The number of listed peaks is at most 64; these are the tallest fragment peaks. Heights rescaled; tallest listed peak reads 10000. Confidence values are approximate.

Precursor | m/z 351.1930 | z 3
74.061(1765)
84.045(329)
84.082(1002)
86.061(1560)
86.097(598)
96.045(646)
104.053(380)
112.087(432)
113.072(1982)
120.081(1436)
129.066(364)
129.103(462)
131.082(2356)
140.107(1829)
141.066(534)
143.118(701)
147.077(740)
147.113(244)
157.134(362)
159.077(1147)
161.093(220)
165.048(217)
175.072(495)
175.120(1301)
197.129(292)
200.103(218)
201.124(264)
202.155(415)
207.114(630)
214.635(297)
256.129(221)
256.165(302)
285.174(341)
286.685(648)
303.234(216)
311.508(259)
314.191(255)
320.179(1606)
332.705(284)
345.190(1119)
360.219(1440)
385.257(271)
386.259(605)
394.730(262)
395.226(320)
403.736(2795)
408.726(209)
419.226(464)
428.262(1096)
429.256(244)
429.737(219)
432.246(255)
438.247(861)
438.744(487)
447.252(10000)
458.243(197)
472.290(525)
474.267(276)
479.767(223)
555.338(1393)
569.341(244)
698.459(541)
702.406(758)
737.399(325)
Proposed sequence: GTSSFGK[Propionyl]RR
Probability: 90%
Modified residues: propionylation on K7
Formula: C44H74N16O14
Calculated monoisotopic mass: 1050.5570 Da
Share of listed intensity explained: 57%
Bond coverage: 5 of 8
Taxon: Homo sapiens
Observed mass: 1050.557 Da
Residues whose order the peaks leave open: G1-T2, G6-R8
Assigned peaks:
74.061(1765) "T immonium"
84.045(329) "unassigned"
84.082(1002) "unassigned"
86.061(1560) "unassigned"
86.097(598) "unassigned"
96.045(646) "unassigned"
104.053(380) "unassigned"
112.087(432) "R-NH3 immonium"
113.072(1982) "unassigned"
120.081(1436) "F immonium"
129.066(364) "unassigned"
129.103(462) "unassigned"
131.082(2356) "a2+"
140.107(1829) "unassigned"
141.066(534) "b2-H2O+"
143.118(701) "unassigned"
147.077(740) "int SS-CO"
147.113(244) "unassigned"
157.134(362) "unassigned"
159.077(1147) "b2+"
161.093(220) "unassigned"
165.048(217) "unassigned"
175.072(495) "int SS"
175.120(1301) "y1+"
197.129(292) "unassigned"
200.103(218) "unassigned"
201.124(264) "unassigned"
202.155(415) "unassigned"
207.114(630) "unassigned"
214.635(297) "unassigned"
256.129(221) "unassigned"
256.165(302) "unassigned"
285.174(341) "unassigned"
286.685(648) "y4++"
303.234(216) "unassigned"
311.508(259) "unassigned"
314.191(255) "y2-NH3+"
320.179(1606) "unassigned"
332.705(284) "unassigned"
345.190(1119) "parent-H2O+++"
360.219(1440) "y5++"
385.257(271) "unassigned"
386.259(605) "unassigned"
394.730(262) "y6-H2O++"
395.226(320) "y6-NH3++"
403.736(2795) "y6++"
408.726(209) "unassigned"
419.226(464) "unassigned"
428.262(1096) "unassigned"
429.256(244) "unassigned"
429.737(219) "unassigned"
432.246(255) "unassigned"
438.247(861) "y7-H2O++"
438.744(487) "unassigned"
447.252(10000) "y7++"
458.243(197) "unassigned"
472.290(525) "unassigned"
474.267(276) "unassigned"
479.767(223) "unassigned"
555.338(1393) "y4-NH3+"
569.341(244) "unassigned"
698.459(541) "unassigned"
702.406(758) "y5-NH3+"
737.399(325) "unassigned"

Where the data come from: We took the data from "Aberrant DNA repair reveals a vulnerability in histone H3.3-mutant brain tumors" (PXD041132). The sample analysed here came from Homo sapiens. Recorded for this sample: strain: U2OS; material: cells (histone gel bands from total extract). Cleavage enzyme: trypsin. Fragmentation by HCD; spectra measured on Q Exactive HF.